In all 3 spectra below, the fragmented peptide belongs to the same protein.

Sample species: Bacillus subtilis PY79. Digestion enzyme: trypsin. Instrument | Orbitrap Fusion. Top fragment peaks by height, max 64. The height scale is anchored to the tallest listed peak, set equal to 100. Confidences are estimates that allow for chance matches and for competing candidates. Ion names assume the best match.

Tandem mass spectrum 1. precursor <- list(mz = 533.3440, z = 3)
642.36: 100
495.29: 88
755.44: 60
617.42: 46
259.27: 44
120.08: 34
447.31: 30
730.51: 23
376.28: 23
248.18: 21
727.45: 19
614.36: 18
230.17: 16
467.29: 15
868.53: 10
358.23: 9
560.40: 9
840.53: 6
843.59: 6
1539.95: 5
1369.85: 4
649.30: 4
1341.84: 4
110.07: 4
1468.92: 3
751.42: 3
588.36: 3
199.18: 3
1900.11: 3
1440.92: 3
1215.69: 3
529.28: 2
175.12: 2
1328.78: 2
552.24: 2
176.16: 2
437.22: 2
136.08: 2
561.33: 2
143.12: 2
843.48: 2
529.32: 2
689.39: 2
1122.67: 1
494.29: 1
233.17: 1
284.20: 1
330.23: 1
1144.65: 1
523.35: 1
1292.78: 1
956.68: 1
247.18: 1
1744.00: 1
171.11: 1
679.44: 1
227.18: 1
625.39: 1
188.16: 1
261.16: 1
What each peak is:
- 376.28: y1 +K(tmt)
- 447.31: y2 +A
- 560.40: y3 +L
- 617.42: y4 +G
- 730.51: y5 +L
- 843.59: y6 +I
- 956.68: y7 +L
- 358.23: b1 +(tmt)-Q
- 495.29: b2 +H
- 642.36: b3 +F
- 755.44: b4 +L
- 868.53: b5 +I
- 330.23: a1
- 467.29: a2
- 614.36: a3
- 727.45: a4
- 840.53: a5
- 143.12: internal LG-CO
- 171.11: internal LG
- 199.18: internal LI-CO
- 227.18: internal LI
- 233.17: internal FL-CO
- 261.16: internal FL
- 284.20: internal ILG
- 110.07: immonium H
- 120.08: immonium F
- 230.17: intact tag
Candidates:
- (tmt)-QHFLILGLAK(tmt), 0.99

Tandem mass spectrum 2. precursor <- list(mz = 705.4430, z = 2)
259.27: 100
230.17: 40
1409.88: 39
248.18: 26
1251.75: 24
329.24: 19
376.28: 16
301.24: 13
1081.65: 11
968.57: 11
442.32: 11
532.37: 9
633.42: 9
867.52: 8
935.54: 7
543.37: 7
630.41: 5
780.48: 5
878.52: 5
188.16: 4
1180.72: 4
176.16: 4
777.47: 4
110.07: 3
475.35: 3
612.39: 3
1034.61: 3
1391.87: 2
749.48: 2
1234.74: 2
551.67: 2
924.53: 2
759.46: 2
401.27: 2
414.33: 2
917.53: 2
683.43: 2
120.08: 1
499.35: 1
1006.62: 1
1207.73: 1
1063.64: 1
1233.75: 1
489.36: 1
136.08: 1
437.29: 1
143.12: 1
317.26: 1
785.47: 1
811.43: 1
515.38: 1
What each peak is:
- 376.28: y1 +K(tmt)
- 475.35: y2 +V
- 532.37: y3 +G
- 633.42: y4 +T
- 780.48: y5 +F
- 867.52: y6 +S
- 968.57: y7 +T
- 1081.65: y8 +L
- 329.24: b1 +(tmt)-V
- 442.32: b2 +L
- 543.37: b3 +T
- 630.41: b4 +S
- 777.47: b5 +F
- 878.52: b6 +T
- 935.54: b7 +G
- 1034.61: b8 +V
- 1063.64: y8-H2O
- 612.39: b4-H2O
- 759.46: b5-H2O
- 917.53: b7-H2O
- 301.24: a1
- 414.33: a2
- 515.38: a3
- 749.48: a5
- 1006.62: a8
- 1409.88: precursor
- 120.08: immonium F
- 230.17: intact tag
Candidates:
- (tmt)-VLTSFTGVK(tmt), 0.99

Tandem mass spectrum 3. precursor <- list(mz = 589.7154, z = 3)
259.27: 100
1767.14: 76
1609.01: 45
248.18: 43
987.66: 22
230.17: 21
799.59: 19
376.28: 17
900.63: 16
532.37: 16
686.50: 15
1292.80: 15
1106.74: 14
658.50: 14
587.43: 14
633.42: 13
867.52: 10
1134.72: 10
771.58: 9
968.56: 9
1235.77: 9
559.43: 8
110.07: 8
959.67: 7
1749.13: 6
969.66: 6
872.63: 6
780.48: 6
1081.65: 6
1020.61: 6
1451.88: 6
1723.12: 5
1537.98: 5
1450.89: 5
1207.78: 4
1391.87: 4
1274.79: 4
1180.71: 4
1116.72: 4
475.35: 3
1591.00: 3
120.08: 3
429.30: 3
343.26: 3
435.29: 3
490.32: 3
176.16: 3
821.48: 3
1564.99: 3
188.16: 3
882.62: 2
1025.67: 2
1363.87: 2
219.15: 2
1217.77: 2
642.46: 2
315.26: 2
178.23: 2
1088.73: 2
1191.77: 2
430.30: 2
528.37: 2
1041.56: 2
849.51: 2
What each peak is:
- 376.28: y1 +K(tmt)
- 475.35: y2 +V
- 532.37: y3 +G
- 633.42: y4 +T
- 780.48: y5 +F
- 867.52: y6 +S
- 968.56: y7 +T
- 1081.65: y8 +L
- 1180.71: y9 +V
- 587.43: b1 +(tmt)-K(tmt)
- 686.50: b2 +V
- 799.59: b3 +L
- 900.63: b4 +T
- 987.66: b5 +S
- 1235.77: b7 +FT
- 1292.80: b8 +G
- 1391.87: b9 +V
- 849.51: y6-H2O
- 882.62: b4-H2O
- 969.66: b5-H2O
- 1116.72: b6-H2O
- 1217.77: b7-H2O
- 1274.79: b8-H2O
- 559.43: a1
- 658.50: a2
- 771.58: a3
- 872.63: a4
- 959.67: a5
- 1767.14: precursor
- 120.08: immonium F
- 230.17: intact tag
Candidates:
- (tmt)-K(tmt)VLTSFTGVK(tmt), 0.99

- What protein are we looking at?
  UDP-N-acetylmuramoylalanine--D-glutamate ligase (murD, Q03522).

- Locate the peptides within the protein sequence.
  QHFLILGLAK (10-19), KVLTSFTGVK (304-313), VLTSFTGVK (305-313).

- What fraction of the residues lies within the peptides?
  Coverage: 20 of 451 residues, 4%.